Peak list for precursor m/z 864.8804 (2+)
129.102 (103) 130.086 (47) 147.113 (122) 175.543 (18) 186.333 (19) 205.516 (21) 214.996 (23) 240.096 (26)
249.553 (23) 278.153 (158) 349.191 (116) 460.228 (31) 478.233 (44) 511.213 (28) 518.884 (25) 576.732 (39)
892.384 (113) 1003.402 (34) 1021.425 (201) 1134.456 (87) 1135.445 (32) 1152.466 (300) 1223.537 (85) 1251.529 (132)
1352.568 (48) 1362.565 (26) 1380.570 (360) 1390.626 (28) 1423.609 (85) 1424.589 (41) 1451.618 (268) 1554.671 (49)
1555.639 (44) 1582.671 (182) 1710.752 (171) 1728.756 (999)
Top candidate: EQAERYDEMVEAMK
Chance of being right: 99%
Next best: none in contention
Modifications: none; Elemental formula: C71H113N19O27S2; Precursor error: -1.9 ppm; Share of listed intensity explained: 88%; Cleavages seen: 7 of 13
Fragment ions: p = 1728.756, b11 = 1380.570, b9 = 1152.466, b12 = 1451.618, b8 = 1021.425, b13 = 1582.671, y2 = 278.153, b10 = 1251.529, y1 = 147.113, y3 = 349.191, b7 = 892.384, y1-18 = 129.102, b9-18 = 1134.456, a10 = 1223.537, a12 = 1423.609, y1-17 = 130.086, y4 = 478.233, b9^2 = 576.732, b8-18 = 1003.402, b9-17 = 1135.445, y4-18 = 460.228, b8^2 = 511.213, b11-18 = 1362.565, b2-18 = 240.096

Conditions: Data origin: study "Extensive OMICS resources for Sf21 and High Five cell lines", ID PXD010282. Organisms in this study: Spodoptera frugiperda and Trichoplusia ni. The sample: strain: High Five; material: cells; extract: tryptic peptides, high pH reversed-phase prefractionated; method: MaxQuant Andromeda peak list, HCD FTMS. The digesting enzyme was trypsin. Note that fragments of known charge are reported as if singly charged.